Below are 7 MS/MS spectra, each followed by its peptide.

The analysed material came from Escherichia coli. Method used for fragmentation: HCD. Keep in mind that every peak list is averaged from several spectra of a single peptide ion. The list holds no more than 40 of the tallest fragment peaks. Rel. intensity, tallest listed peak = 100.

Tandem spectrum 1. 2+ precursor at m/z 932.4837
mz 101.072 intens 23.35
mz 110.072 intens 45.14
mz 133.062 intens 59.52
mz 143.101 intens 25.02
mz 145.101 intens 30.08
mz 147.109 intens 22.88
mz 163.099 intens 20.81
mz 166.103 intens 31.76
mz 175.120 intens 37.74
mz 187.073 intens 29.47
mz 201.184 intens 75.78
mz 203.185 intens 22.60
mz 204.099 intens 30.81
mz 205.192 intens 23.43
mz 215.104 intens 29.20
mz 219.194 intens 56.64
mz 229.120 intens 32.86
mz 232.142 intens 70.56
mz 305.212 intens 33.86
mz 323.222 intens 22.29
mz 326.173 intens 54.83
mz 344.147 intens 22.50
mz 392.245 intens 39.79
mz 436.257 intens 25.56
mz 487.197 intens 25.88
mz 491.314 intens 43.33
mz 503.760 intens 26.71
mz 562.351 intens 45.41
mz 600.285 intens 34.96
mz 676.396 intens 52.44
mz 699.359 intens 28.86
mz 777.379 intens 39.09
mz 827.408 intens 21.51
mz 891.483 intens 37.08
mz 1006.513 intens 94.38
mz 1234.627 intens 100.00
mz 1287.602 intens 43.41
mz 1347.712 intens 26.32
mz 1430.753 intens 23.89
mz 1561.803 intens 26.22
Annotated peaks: y1 +N at 133.062; y2 +A at 204.099; b1 +(+304.21)-S at 392.245; b2 +V at 491.314; b3 +A at 562.351; b4 +N at 676.396; b6 +SQ at 891.483; b7 +D at 1006.513; b9 +ID at 1234.627; b10 +L at 1347.712; y2-NH3 at 187.073; internal-DID at 344.147; imm Q at 101.072; whole tag at 305.212
Top hit: (+304.21)-SVANSQDIDLVVDAN
P(correct): 0.98
Matched intensity: 42% | From protein: Chaperone protein Skp (skp, P0AEU7)

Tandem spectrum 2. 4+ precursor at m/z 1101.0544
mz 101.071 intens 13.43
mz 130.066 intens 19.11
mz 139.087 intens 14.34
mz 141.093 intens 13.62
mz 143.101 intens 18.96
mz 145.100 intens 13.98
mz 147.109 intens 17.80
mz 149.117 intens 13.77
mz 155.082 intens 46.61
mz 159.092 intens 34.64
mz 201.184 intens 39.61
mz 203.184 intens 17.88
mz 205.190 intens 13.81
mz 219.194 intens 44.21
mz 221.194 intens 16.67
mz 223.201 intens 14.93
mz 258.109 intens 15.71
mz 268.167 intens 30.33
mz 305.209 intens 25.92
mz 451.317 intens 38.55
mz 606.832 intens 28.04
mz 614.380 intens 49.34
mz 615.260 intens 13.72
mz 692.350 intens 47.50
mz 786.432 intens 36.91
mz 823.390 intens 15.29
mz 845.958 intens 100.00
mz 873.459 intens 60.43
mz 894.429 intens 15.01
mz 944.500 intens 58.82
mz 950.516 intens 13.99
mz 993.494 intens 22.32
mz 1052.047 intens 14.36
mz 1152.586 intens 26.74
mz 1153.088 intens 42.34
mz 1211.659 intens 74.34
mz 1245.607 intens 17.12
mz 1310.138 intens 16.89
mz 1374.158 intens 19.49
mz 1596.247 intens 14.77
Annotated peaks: y1 +K(+304.21) at 451.317; y2 +Y at 614.380; y4 +GD at 786.432; y5 +S at 873.459; y6 +A at 944.500; y9 +PGL at 1211.659; b4 at 692.350; b5 +M at 823.390; b6 +A at 894.429; b7 +V at 993.494; b12 2+ at 950.516; b16 2+ at 1152.586; b17 2+ +W at 1245.607; b19 2+ +QE at 1374.158; internal-PG at 155.082; internal-QE at 258.109; internal-PGL at 268.167; internal-PLSDSD at 615.260; imm Q at 101.071; imm W at 159.092; whole tag at 305.209; b16 2+ 13C at 1153.088
Top hit: (+304.21)-SQGN(+0.98)MAVTYK(+304.21)PLSDSDWQELGASDPGLASGDYK(+304.21)
P(correct): 0.90
Matched intensity: 62% | From protein: Outer membrane protein assembly factor BamC (bamC, P0A903)

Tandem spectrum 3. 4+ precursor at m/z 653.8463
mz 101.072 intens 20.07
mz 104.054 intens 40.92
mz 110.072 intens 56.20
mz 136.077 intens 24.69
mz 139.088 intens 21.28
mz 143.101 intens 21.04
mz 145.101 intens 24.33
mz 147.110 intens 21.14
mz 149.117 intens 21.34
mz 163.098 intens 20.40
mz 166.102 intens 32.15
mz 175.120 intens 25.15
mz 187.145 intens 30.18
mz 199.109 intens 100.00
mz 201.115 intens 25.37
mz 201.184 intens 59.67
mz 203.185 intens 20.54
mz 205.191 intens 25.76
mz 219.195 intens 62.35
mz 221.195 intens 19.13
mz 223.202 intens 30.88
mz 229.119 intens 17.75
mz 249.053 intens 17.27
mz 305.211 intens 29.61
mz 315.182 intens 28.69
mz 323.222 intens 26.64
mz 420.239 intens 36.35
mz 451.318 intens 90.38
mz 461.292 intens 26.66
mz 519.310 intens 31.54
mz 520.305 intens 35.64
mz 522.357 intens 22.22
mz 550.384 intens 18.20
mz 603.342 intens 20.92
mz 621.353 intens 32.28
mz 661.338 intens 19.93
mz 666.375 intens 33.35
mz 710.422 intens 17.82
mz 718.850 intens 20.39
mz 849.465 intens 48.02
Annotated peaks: y1 +K(+304.21) at 451.318; y2 +V at 550.384; y3 +C(+57.02) at 710.422; y9 2+ at 661.338; y10 2+ +D at 718.850; b2 +(+304.21)-SQ at 520.305; b3 +T at 621.353; b5 +ID at 849.465; b3-H2O at 603.342; imm Q at 101.072; imm H at 110.072; whole tag at 305.211
Top hit: (+304.21)-SQTIDLTLDGLSC(+57.02)GHC(+57.02)VK(+304.21)
P(correct): 0.90
Matched intensity: 32% | From protein: Copper-exporting P-type ATPase (copA, Q59385)

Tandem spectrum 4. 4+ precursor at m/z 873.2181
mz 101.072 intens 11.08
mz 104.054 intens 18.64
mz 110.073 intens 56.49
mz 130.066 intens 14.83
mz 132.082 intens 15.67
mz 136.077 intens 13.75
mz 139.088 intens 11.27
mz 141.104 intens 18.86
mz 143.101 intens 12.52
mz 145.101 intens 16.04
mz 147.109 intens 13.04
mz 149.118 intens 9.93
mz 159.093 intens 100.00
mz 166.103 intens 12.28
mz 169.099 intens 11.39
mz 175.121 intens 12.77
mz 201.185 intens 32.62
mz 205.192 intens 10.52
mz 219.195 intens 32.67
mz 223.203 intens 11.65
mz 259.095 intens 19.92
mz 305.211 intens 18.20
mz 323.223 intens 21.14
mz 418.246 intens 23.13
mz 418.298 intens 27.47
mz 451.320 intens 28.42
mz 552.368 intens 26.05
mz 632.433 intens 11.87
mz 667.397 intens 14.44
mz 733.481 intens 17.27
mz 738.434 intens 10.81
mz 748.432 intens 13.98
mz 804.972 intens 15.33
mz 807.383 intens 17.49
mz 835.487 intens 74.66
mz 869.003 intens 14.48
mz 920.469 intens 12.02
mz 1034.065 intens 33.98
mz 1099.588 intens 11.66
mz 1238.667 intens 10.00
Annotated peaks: y1 +K(+304.21) at 451.320; y2 +T at 552.368; y3 +D at 667.397; y4 +A at 738.434; y5 +P at 835.487; y5 2+ at 418.246; b1 +(+304.21)-L at 418.298; b3 +TI at 632.433; b4 +T at 733.481; b11 2+ at 748.432; b12 2+ +L at 804.972; b13 2+ +Q at 869.003; b16 2+ +SQD at 1034.065; b17 2+ +M at 1099.588; internal-PA-CO at 141.104; internal-PA at 169.099; imm Q at 101.072; imm M at 104.054; imm H at 110.073; imm W at 159.093; whole tag at 305.211
Top hit: (+304.21)-LTITPETINHALQSQDMVATWPADTK(+304.21)
P(correct): 0.99
Matched intensity: 65% | From protein: Protein YhjJ (yhjJ, P37648)

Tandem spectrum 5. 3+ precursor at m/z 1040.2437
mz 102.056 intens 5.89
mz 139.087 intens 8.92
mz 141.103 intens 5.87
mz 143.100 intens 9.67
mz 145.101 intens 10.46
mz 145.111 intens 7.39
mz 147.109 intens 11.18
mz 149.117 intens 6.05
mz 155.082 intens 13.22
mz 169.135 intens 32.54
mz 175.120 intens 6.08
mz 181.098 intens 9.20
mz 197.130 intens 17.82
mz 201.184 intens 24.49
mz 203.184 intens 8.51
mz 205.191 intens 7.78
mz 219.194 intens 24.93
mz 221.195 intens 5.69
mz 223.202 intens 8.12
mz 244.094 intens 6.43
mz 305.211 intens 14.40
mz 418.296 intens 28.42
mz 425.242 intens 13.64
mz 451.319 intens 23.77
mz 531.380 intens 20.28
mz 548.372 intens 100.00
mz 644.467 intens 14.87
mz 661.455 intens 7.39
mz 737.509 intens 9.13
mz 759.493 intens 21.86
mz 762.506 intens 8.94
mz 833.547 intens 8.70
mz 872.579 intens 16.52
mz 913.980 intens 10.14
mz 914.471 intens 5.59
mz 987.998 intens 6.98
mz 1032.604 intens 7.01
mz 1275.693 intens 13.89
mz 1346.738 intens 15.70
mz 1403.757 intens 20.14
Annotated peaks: y1 +K(+304.21) at 451.319; y2 +P at 548.372; y3 +L at 661.455; y4 +T at 762.506; y5 +A at 833.547; b1 +(+304.21)-L at 418.296; b2 +L at 531.380; b3 +I at 644.467; b4 +D at 759.493; b5 +I at 872.579; b6 +C(+57.02) at 1032.604; b9 +GGE at 1275.693; b10 +A at 1346.738; b11 +G at 1403.757; internal-GP at 155.082; internal-PV-CO at 169.135; internal-PV at 197.130; internal-GGE at 244.094; internal-PVID at 425.242; imm E at 102.056; whole tag at 305.211
Top hit: (+304.21)-LLIDIC(+57.02)GGEAGPVIDITN(+0.98)EATLPK(+304.21)
P(correct): 0.99
Matched intensity: 69% | From protein: Phenylalanine--tRNA ligase beta subunit (pheT, P07395)

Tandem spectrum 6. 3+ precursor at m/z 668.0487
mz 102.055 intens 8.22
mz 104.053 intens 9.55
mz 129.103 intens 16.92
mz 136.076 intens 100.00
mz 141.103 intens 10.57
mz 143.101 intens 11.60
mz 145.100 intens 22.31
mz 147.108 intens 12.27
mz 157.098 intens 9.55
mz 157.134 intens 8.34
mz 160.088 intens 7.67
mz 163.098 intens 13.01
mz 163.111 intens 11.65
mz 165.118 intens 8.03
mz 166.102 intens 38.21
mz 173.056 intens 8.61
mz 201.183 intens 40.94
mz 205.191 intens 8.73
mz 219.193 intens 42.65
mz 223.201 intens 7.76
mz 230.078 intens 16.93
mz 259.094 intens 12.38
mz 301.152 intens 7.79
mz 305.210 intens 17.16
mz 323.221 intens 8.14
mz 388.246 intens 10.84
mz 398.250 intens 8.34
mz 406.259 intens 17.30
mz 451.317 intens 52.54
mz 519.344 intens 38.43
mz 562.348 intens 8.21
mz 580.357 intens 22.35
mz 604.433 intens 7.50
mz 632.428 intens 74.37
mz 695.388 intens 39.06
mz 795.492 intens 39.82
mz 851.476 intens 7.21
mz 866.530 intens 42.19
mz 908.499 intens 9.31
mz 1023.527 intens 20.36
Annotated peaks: y1 +K(+304.21) at 451.317; y2 +E at 580.357; y3 +D at 695.388; y5 +GV at 851.476; y6 +G at 908.499; y7 +N(+0.98) at 1023.527; b1 +(+304.21)-T at 406.259; b2 +L at 519.344; b3 +L at 632.428; b4 +Y at 795.492; b5 +A at 866.530; y2-H2O at 562.348; a3 at 604.433; internal-GV-CO at 129.103; internal-GV at 157.098; internal-N(+0.98)G at 173.056; internal-N(+0.98)GG at 230.078; imm E at 102.055; imm Y at 136.076; whole tag at 305.210
Top hit: (+304.21)-TLLYAIN(+0.98)GGVDEK(+304.21)
P(correct): 0.99
Matched intensity: 65% | From protein: PFL-like enzyme TdcE (tdcE, P42632)

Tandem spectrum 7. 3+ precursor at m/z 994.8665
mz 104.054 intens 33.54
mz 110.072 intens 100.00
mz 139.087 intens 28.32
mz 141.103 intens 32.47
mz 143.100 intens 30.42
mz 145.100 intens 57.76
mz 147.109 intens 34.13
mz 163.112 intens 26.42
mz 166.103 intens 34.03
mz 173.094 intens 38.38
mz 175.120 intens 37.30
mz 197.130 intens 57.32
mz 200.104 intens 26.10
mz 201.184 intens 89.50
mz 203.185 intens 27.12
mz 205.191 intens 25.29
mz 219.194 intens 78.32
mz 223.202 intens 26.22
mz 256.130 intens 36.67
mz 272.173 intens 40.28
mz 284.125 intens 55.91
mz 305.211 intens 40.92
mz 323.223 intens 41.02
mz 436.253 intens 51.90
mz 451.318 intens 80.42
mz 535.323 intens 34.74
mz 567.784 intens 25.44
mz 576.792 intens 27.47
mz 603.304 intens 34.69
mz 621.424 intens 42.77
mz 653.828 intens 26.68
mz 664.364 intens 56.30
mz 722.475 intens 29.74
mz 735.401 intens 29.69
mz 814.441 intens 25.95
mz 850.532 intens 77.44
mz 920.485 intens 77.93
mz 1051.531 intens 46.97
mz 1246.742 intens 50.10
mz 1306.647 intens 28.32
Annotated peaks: y1 +K(+304.21) at 451.318; y3 +GL at 621.424; y4 +T at 722.475; y6 +GA at 850.532; y10 at 1246.742; b1 +(+304.21)-M at 436.253; b2 +V at 535.323; b3 +E at 664.364; b4 +A at 735.401; b6 +GQ at 920.485; b7 +M at 1051.531; b10-H2O at 1306.647; internal-PAD at 284.125; imm M at 104.054; whole tag at 305.211
Top hit: (+304.21)-MVEAGQMTATVAQNPADIGATGLK(+304.21)
P(correct): 0.90
Matched intensity: 42% | From protein: D-allose-binding periplasmic protein (alsB, P39265)